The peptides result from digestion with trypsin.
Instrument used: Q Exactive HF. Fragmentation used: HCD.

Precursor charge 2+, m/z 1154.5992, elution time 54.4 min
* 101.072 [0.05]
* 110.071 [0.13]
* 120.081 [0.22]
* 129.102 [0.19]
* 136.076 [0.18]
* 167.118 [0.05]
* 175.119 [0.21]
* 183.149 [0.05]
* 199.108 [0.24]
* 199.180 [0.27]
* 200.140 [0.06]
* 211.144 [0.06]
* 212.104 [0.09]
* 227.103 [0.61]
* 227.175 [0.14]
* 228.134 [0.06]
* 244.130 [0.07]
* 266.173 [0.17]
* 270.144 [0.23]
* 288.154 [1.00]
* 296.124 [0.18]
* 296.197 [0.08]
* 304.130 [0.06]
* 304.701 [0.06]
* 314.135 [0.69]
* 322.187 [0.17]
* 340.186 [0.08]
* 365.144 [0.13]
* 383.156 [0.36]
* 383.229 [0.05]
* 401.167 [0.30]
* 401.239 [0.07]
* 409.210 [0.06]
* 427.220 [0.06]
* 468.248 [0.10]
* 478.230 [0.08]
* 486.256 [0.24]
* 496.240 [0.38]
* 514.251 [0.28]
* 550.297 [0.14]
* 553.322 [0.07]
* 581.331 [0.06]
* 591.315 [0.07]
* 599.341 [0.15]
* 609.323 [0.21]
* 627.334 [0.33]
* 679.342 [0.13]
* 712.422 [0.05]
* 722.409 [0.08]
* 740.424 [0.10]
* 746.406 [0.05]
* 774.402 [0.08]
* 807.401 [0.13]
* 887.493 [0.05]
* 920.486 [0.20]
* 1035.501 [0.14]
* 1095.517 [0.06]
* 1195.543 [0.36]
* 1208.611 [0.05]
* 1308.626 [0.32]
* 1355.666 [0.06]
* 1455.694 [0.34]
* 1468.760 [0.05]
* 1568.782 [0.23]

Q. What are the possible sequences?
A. ILPESSILFLC(+57.02)DLQEK(+100.02)FR
P(correct): 90%

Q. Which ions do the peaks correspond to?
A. y1+ = 175.119; y2+ = 322.187; y3+ = 550.297; y4+ = 679.342; y5+ = 807.401; y6+ = 920.486; y8+ = 1195.543; y9+ = 1308.626; y10+ = 1455.694; y11+ = 1568.782; b2+ = 227.175; b6+ = 627.334; b7+ = 740.424; b6-H2O+ = 609.323; b7-H2O+ = 722.409; a2+ = 199.180; a6+ = 599.341; a7+ = 712.422; int SSI-H2O = 270.144; int SSI = 288.154; int PES-H2O = 296.124; int PES = 314.135; int LPE = 340.186; int PESS = 401.167; int SSIL = 401.239; int LPES = 427.220; int PESSI = 514.251; Q immonium = 101.072; F immonium = 120.081

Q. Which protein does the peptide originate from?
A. Isochorismatase domain-containing protein 2A (Isoc2a, P85094), residues 11 to 28.